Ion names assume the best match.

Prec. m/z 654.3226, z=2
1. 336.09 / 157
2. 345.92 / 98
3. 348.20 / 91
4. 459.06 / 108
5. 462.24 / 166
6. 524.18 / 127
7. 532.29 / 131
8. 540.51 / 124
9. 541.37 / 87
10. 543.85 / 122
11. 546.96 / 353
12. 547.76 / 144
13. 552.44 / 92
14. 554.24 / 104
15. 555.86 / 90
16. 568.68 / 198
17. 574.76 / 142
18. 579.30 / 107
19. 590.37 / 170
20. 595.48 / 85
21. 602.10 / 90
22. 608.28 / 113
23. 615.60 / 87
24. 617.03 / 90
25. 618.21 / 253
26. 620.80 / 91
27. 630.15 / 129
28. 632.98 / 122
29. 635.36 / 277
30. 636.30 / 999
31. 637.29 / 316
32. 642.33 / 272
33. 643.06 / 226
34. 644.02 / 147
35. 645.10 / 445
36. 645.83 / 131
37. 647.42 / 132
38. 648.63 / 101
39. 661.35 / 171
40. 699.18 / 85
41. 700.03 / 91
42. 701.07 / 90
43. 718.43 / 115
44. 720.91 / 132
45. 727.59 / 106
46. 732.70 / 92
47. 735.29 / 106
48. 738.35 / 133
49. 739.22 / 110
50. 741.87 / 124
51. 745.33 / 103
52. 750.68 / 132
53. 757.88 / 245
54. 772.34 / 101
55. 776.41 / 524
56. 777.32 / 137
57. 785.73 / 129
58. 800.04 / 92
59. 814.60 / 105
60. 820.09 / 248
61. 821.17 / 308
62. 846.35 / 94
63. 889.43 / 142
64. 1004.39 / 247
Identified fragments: y(3) +TWR = 462.24, y(4) +Q = 590.37, y(5) +A = 661.35, y(6) +D = 776.41, y(7) +L = 889.43, y(8) +D = 1004.39, y(9)^2+ +V = 552.44, b(5) = 532.29, b(7) +DA = 718.43, b(8) +Q = 846.35, parent-H2O^2+ = 645.10, y(6) M+1 = 777.32
Peptide candidates:
  FGVDLDAQTWR: 0.99
Modifications: none; Formula: C59H86N16O18; Monoisotopic mass: 1306.6306 Da; Mass error: +0.0 ppm; Bond coverage: 7 of 10; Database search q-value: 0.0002

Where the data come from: Sample organism: Equus caballus. The digest was prepared with trypsin. The mass spectrometer used for acquisition was Orbitrap Fusion. Expect fragment mass errors of up to 0.5 m/z.